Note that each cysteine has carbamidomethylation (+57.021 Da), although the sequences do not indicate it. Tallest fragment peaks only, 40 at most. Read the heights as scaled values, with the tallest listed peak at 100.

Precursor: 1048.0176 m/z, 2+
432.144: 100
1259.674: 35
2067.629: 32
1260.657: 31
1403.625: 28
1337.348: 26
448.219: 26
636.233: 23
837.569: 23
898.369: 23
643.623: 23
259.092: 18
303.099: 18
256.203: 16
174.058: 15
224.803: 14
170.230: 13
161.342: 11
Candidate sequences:
  [+42.0106]-MEEFGISPGQLVAVFWDK: fairly high, 90%
Modified residues: acetylation on the N-terminus
Monoisotopic mass: 2094.0132 Da
Explained intensity: 49%
Measured neutral mass: 2094.021 Da
Residues the ladder does not order: F4-G5, I6-S7, P8-F15, W16-K18
Peaks accounted for: 174.058 is b1, 259.092 is internal EE, 303.099 is b2, 432.144 is b3, 448.219 is y3, 636.233 is b5, 1259.674 is y11

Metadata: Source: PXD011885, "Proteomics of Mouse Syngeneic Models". The analysed material came from Mus musculus. Sample details: strain: A20; tumor type: B cell lymphoma; extract: membrane-enriched fraction. Cleavage enzyme: trypsin. How were the spectra acquired? On Q Exactive, using HCD.